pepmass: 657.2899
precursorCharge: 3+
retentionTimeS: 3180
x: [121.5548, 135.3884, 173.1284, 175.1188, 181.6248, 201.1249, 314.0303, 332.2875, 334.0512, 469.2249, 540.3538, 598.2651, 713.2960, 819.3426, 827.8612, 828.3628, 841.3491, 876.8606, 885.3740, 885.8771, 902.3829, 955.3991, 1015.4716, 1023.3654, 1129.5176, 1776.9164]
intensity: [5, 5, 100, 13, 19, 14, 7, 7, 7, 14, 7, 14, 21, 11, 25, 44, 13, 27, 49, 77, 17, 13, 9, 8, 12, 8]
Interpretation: SLDGERDELNQDEYMR
How sure: 0.99
Elemental formula: C79H124N24O33S; Monoisotopic mass: 1968.8483 Da; Measured neutral mass: 1968.848 Da; Stretches of unproven order: S1-L2, G4-E8, Y14-M15
What each peak is:
y1	175.12
y3	469.22
y4	598.27
y5	713.30
y6	841.35
y7	955.40
y13++	827.86
y14++	885.37
b2	201.12
b8	902.38
b9	1015.47
b10	1129.52
y13-NH3++	819.34
y14-NH3++	876.86
a2	173.13
y13++ M+1	828.36
y14++ M+1	885.88

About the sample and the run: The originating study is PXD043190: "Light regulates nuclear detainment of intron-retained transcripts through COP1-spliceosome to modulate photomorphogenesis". Species of origin: Arabidopsis thaliana. The sample: genotype: DCS3 overexpression (HA tag); treatment: immunoprecipitation bait DCS3 (HA tag). Protein cleavage by trypsin. Peptides were fragmented with HCD and the spectra were recorded on Orbitrap Fusion.